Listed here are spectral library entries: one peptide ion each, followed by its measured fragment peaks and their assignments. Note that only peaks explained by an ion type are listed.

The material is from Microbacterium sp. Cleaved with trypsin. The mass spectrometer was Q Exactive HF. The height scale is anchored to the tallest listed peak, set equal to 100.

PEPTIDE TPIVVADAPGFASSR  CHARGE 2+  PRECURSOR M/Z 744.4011
m/z: 171.112 | height: 23 | label: a2
m/z: 175.118 | height: 7 | label: y1
m/z: 183.149 | height: 15 | label: int PI-CO
m/z: 199.108 | height: 31 | label: b2
m/z: 211.143 | height: 11 | label: int PI
m/z: 310.213 | height: 30 | label: int PIV
m/z: 312.191 | height: 76 | label: b3
m/z: 383.265 | height: 13 | label: a4
m/z: 411.259 | height: 50 | label: b4
m/z: 510.330 | height: 11 | label: b5
m/z: 721.361 | height: 55 | label: y7
m/z: 792.404 | height: 76 | label: y8
m/z: 846.472 | height: 8 | label: b9-H2O
m/z: 907.431 | height: 38 | label: y9
m/z: 978.460 | height: 99 | label: y10
m/z: 1077.534 | height: 100 | label: y11
m/z: 1176.598 | height: 49 | label: y12
m/z: 1289.678 | height: 11 | label: y13
Estimated probability: 0.90

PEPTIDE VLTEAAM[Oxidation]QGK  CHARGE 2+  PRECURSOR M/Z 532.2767
m/z: 86.097 | height: 47 | label: Imm-L/I
m/z: 129.102 | height: 5 | label: y1-H2O
m/z: 185.165 | height: 100 | label: a2
m/z: 203.103 | height: 5 | label: int TE-CO
m/z: 213.159 | height: 50 | label: b2
m/z: 231.096 | height: 14 | label: int TE
m/z: 332.193 | height: 8 | label: y3
m/z: 479.230 | height: 6 | label: y4
m/z: 550.266 | height: 16 | label: y5
m/z: 557.305 | height: 8 | label: y6-CH4SO
m/z: 621.303 | height: 34 | label: y6
m/z: 686.347 | height: 7 | label: y7-CH4SO
m/z: 750.343 | height: 15 | label: y7
m/z: 787.397 | height: 36 | label: y8-CH4SO
m/z: 851.392 | height: 51 | label: y8
Estimated probability: 0.99

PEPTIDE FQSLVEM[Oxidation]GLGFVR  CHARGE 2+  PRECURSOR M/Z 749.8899
m/z: 120.081 | height: 100 | label: Imm-F
m/z: 259.106 | height: 14 | label: b2-NH3
m/z: 276.134 | height: 51 | label: b2
m/z: 345.157 | height: 12 | label: b3-H2O
m/z: 363.167 | height: 15 | label: b3
m/z: 478.278 | height: 13 | label: y4
m/z: 648.382 | height: 15 | label: y6
m/z: 795.417 | height: 12 | label: y7
m/z: 924.461 | height: 41 | label: y8
m/z: 959.528 | height: 31 | label: y9-CH4SO
m/z: 1023.529 | height: 33 | label: y9
m/z: 1136.616 | height: 11 | label: y10
m/z: 1159.652 | height: 67 | label: y11-CH4SO
m/z: 1223.636 | height: 56 | label: y11
Estimated probability: 0.99